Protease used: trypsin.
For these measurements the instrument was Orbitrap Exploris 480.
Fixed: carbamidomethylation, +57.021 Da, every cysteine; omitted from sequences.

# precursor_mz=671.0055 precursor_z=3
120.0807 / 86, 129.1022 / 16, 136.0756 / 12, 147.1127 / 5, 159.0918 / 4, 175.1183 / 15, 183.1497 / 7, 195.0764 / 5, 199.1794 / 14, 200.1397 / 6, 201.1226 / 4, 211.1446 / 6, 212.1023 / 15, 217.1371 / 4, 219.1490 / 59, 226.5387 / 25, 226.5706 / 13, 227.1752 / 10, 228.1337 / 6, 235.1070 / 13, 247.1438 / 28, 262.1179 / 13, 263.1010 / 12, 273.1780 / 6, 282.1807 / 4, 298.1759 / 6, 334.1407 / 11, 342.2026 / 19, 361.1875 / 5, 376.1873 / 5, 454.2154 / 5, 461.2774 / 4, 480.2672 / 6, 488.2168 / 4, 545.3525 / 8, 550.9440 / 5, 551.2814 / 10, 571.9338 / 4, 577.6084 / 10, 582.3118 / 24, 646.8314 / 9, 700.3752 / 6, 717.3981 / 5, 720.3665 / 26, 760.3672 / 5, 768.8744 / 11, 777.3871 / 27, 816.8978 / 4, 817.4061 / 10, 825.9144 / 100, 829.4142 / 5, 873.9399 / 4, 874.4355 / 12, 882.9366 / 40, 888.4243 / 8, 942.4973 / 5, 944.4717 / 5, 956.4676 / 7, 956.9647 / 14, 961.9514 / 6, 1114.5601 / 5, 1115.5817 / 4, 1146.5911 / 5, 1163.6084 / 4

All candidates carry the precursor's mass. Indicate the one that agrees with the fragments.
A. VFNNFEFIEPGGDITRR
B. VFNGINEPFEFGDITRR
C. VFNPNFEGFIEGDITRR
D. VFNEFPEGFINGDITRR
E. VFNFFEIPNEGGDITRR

C = VFNPNFEGFIEGDITRR.

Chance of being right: 0.99
Assigned peaks: immonium F = 120.0807, y1 = 175.1183, int(NP) = 212.1023, a2 = 219.1490, b2 = 247.1438, int(FN) = 262.1179, y4^2+ = 273.1780, int(FEG) = 334.1407, b3 = 361.1875, y8^2+ = 480.2672, int(PNFE) = 488.2168, y4 = 545.3525, y14^3+ = 550.9440, y14^3+ isotope = 551.2814, y10^2+ = 582.3118, y11^2+ = 646.8314, y6-NH3 = 700.3752, y6 = 717.3981, y12^2+ = 720.3665, y13-NH3^2+ = 768.8744, y13^2+ = 777.3871, y14-NH3^2+ = 817.4061, y14^2+ = 825.9144, y7-NH3 = 829.4142, y15^2+ = 882.9366, y8-NH3 = 942.4973, y16^2+ = 956.4676, y16^2+ isotope = 956.9647, y10-NH3 = 1146.5911, y10 = 1163.6084